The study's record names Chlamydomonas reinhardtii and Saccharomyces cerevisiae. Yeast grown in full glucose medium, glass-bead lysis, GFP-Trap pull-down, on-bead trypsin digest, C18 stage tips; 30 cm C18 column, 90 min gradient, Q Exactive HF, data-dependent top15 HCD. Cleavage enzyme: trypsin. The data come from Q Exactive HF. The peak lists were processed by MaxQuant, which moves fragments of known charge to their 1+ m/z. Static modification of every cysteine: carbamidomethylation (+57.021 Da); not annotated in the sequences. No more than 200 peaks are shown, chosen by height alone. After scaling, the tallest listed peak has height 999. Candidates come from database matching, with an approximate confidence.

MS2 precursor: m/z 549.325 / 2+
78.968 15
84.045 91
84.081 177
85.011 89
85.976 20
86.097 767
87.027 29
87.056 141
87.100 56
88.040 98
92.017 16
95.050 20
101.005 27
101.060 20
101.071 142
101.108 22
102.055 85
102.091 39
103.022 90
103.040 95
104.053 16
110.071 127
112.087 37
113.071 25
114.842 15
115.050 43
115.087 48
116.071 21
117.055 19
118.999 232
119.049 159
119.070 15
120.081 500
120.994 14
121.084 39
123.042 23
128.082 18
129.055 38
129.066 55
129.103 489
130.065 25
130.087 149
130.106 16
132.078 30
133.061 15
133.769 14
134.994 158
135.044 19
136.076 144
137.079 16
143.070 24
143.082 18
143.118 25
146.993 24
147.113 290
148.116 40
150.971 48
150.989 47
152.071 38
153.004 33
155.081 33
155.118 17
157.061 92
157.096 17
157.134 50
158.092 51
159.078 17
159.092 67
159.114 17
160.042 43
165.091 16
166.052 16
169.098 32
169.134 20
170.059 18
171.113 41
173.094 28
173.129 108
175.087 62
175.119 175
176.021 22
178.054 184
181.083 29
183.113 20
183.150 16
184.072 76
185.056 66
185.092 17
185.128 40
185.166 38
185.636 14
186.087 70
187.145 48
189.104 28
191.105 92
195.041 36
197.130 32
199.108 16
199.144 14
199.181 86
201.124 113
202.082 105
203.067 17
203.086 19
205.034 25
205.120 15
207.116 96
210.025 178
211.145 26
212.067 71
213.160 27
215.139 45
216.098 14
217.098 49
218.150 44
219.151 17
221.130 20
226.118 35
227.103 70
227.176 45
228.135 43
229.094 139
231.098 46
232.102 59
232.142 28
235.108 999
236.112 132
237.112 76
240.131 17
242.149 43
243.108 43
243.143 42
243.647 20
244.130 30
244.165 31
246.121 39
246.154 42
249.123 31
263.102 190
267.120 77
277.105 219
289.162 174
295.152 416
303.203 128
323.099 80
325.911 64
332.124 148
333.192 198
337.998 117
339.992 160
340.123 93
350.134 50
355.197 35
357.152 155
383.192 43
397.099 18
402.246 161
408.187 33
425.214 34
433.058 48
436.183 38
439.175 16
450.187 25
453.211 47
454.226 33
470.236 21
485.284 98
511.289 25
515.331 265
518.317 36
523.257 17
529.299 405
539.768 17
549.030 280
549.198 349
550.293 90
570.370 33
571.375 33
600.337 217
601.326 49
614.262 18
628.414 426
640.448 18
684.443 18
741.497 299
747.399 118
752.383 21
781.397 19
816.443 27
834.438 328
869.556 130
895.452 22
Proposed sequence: NNQLLLIGGR (prob. 99%)
Chemical formula: C47H84N16O14 | Backbone bonds with an ion: 8 of 9 | Neutral mass: 1096.635 Da | Residues the ladder does not order: none
Ions assigned: 84.05 is immonium Q-NH3, 86.10 is immonium L/I, 87.06 is a_1, 87.10 is immonium L/I 13C, 101.07 is immonium Q, 112.09 is immonium R-NH3, 158.09 is y_1-NH3, 175.12 is y_1, 212.07 is b_2-NH3, 228.14 is int. IGG, 229.09 is b_2, 232.14 is y_2, 289.16 is y_3, 340.12 is b_3-NH3, 357.15 is b_3, 402.25 is y_4, 453.21 is b_4-NH3, 470.24 is b_4, 515.33 is y_5, 628.41 is y_6, 741.50 is y_7, 869.56 is y_8